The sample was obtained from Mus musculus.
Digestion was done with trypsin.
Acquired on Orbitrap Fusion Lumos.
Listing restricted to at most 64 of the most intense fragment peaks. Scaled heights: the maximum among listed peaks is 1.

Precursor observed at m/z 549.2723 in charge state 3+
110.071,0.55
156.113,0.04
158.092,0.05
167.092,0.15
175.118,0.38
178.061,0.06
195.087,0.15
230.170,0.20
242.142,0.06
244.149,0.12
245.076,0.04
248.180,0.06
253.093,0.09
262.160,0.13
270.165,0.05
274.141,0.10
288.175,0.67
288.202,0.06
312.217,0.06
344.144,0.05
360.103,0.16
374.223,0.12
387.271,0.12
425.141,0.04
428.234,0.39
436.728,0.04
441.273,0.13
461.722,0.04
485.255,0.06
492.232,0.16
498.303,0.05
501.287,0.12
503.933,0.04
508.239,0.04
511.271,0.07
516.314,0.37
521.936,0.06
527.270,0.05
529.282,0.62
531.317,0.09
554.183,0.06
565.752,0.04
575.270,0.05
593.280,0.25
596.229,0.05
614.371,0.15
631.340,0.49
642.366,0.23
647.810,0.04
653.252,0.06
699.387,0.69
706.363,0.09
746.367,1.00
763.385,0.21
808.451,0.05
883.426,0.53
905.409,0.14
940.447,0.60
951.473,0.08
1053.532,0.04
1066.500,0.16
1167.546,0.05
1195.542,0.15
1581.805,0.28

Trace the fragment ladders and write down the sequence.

Precursor at m/z 549.2723 and 3+, hence neutral mass 1644.795 Da.

Starting from water plus a proton (19.018), the y series reads from the C-terminus:
y1 175.118: +156.100 = R
y2 288.202: +113.084 = L/I
y3 387.271: +99.069 = V
y4 516.314: +129.043 = E
y5 631.340: +115.026 = D
y6 746.367: +115.027 = D
y7 883.426: +137.059 = H
y8 940.447: +57.021 = G
y9 1053.532: +113.085 = L/I
From the final y ion to the whole peptide (MH+): 592.27 = an unresolved gap

b series read N-terminus first; origin at a proton (1.007):
b2 492.232: +491.225 = possibly D + M(+15.99), or M + M, after taking off the terminal +229.16
b3 593.280: +101.048 = T
b4 706.363: +113.083 = L/I
b5 763.385: +57.022 = G

Together the steps give (491.225 Da)TLGHDDEVLR, with each open stretch written as its mass. L = Leu or Ile.

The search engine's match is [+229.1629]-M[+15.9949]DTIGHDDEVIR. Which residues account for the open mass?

Gap 491.225 -> [+229.1629]-M[+15.9949]D (491.225)
The whole peptide comes to 1644.798 Da, against 1644.795 measured.

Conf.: 99%
Marked peaks:
ion	m/z
H immonium	110.071
y1-NH3	158.092
internal GH-CO	167.092
y1	175.118
internal GH	195.087
cleaved tag	230.170
internal DE	245.076
internal HD	253.093
y2	288.202
internal DEV	344.144
internal DDE	360.103
y3	387.271
internal GHDD	425.141
b2-CH4SO	428.234
y8-H2O 2+	461.722
b2	492.232
y4-H2O	498.303
b7 2+	508.239
y4	516.314
y9 2+	527.270
b3-CH4SO	529.282
b8 2+	565.752
b3-H2O	575.270
b3	593.280
y5	631.340
b4-CH4SO	642.366
b5-CH4SO	699.387
b4	706.363
y6	746.367
b5	763.385
y7	883.426
y8	940.447
b7-CH4SO	951.473
y9	1053.532
b8-CH4SO	1066.500
b9-CH4SO	1195.542